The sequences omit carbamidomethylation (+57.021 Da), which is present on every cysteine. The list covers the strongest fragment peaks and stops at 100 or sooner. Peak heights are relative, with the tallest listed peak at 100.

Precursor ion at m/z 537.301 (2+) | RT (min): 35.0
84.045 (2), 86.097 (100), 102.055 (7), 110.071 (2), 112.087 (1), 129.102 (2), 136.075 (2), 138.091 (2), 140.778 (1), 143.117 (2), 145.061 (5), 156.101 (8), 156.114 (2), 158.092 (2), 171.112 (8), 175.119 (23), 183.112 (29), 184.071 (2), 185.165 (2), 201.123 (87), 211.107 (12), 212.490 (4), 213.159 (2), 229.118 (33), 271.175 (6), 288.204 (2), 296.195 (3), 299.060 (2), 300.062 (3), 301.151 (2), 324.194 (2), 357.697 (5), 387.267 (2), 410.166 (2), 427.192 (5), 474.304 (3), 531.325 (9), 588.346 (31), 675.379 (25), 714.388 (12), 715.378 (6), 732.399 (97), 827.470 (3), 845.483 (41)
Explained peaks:
- 175.119: y1+
- 288.204: y2+
- 387.267: y3+
- 474.304: y4+
- 531.325: y5+
- 588.346: y6+
- 675.379: y7+
- 732.399: y8+
- 845.483: y9+
- 229.118: b2+
- 158.092: y1-NH3+
- 271.175: y2-NH3+
- 714.388: y8-H2O+
- 715.378: y8-NH3+
- 357.697: y8-H2O++
- 827.470: y9-H2O+
- 211.107: b2-H2O+
- 324.194: b3-H2O+
- 102.055: a1+
- 201.123: a2+
- 143.117: internal IG-CO
- 145.061: internal GS
- 171.112: internal IG
- 185.165: internal VI-CO
- 213.159: internal VI
- 301.151: internal GGSV
- 84.045: immonium E-H2O
- 86.097: immonium L/I
- 112.087: immonium R-NH3
Sequence: EVIGSGGSVIR, firm
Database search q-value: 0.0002; Order not fixed by the main ion series: E1-V2

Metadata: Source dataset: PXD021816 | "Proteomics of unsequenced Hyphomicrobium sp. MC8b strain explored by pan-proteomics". Origin (species): Hyphomicrobium sp. MC8b. Sample details: strain: MC8b; material: cells; medium: mineral minimal medium; time: exponential phase; genome: PRJEB40967. Cleavage enzyme: trypsin. Instrument of acquisition: Q Exactive HF.